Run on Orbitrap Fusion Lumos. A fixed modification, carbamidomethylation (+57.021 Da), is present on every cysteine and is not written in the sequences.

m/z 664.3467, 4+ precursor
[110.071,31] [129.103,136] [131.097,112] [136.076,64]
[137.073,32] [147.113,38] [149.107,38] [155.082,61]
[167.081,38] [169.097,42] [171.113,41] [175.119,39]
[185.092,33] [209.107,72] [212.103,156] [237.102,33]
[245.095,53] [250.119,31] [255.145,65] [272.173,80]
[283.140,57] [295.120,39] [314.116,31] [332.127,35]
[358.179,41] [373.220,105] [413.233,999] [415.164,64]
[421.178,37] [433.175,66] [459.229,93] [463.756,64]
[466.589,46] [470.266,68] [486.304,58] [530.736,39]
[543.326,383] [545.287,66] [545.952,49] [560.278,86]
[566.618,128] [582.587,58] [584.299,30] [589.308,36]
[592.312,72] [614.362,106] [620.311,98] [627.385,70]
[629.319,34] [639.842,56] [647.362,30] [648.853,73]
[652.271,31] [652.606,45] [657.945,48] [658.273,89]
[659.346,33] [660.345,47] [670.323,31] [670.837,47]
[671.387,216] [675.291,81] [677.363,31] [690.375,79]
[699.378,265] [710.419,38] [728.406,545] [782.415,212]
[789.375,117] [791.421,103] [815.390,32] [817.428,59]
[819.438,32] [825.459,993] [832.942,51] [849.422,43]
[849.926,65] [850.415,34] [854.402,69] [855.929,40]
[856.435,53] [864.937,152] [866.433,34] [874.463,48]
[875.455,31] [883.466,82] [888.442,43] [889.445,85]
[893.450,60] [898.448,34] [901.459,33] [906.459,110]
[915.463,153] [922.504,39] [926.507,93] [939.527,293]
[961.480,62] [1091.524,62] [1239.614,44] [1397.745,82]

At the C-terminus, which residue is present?
It is arginine (R).

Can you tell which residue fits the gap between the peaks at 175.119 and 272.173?
Between the peaks lies a gap of 97.054, matching proline (P), for which the residue mass is 97.053.

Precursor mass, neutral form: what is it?
Applying (m/z − 1.00728) × 4 yields 2653.358 Da.

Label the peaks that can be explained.
129.103 b2^2+; 155.082 int(PG); 167.081 int(PS-H2O); 171.113 int(GL); 175.119 y1; 185.092 int(PS); 212.103 int(PN); 245.095 int(PM(ox)); 255.145 y2-NH3; 272.173 y2; 283.140 int(PGGA); 314.116 int(PSM(ox)-H2O); 332.127 int(PSM(ox)); 358.179 int(PM(ox)L); 373.220 y3; 433.175 int(TPSM(ox)); 459.229 int(PM(ox)LT); 463.756 y10^2+; 466.589 b12^3+; 470.266 b8^2+; 486.304 y4; 543.326 y5; 592.312 b10^2+; 614.362 y6; 620.311 y13-H2O^2+; 627.385 b5; 629.319 y13^2+; 639.842 b11-H2O^2+; 648.853 b11^2+; 670.323 int(PNPM(ox)LT); 670.837 y14-H2O^2+; 671.387 y7; 690.375 b12-H2O^2+; 699.378 b12^2+; 710.419 b6-H2O; 782.415 b14-H2O^2+; 791.421 b14^2+; 849.422 y17-H2O^2+; 849.926 y17-H2O^2+ M+1; 850.415 y17-H2O^2+ M+2; 855.929 b15-H2O^2+; 856.435 b15-H2O^2+ M+1; 864.937 b15^2+; 906.459 b16-H2O^2+; 915.463 b16^2+; 922.504 b8-NH3; 926.507 y10; 939.527 b8; 1239.614 y13-H2O; 1397.745 b12

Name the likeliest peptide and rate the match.
KKEIQTPNPM(ox)LTPSM(ox)TPGGAGLTPR
Chance of being right: 99%

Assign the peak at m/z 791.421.
Ion: b14^2+. m/z: 791.421. Corresponds to the first 14 residues (KKEIQTPNPMLTPS), charge 2+.

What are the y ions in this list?
y1, y2, y3, y4, y5, y6, y7, y10 and y13.